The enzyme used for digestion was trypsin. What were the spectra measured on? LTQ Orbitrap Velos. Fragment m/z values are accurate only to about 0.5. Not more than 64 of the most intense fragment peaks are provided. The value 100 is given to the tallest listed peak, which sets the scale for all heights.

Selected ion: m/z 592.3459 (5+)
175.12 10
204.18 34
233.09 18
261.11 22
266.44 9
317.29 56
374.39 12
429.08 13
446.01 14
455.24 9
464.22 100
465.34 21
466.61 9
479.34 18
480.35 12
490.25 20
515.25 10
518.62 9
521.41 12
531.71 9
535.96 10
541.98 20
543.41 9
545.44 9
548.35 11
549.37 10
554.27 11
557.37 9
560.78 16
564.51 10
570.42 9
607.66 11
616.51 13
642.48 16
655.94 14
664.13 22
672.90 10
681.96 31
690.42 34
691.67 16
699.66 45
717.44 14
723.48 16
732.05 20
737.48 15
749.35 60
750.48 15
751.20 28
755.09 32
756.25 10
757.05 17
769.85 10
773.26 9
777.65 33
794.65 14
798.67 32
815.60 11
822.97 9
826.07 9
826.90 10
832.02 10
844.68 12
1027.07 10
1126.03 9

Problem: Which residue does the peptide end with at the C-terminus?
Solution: Lysine, K.

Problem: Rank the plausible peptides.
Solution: TTVHFNRPFLIAVVLKDTQSIIFLGK
Match confidence: 0.99
Also possible: none

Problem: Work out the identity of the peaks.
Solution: [(175.12, "a2+"), (204.18, "y2+"), (317.29, "y3+"), (429.08, "b7++"), (464.22, "y4+"), (465.34, "y4+ isotope"), (664.13, "b11++"), (681.96, "y12++"), (690.42, "y6+"), (699.66, "b12++"), (749.35, "b13++"), (757.05, "b20+++"), (777.65, "y7+"), (798.67, "b14++"), (1027.07, "b18++")]

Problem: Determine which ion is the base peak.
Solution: At m/z 464.22: y4+, corresponding to the last 4 residues (FLGK), charge 1+.

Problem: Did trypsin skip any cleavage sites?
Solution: 1 found, after K16.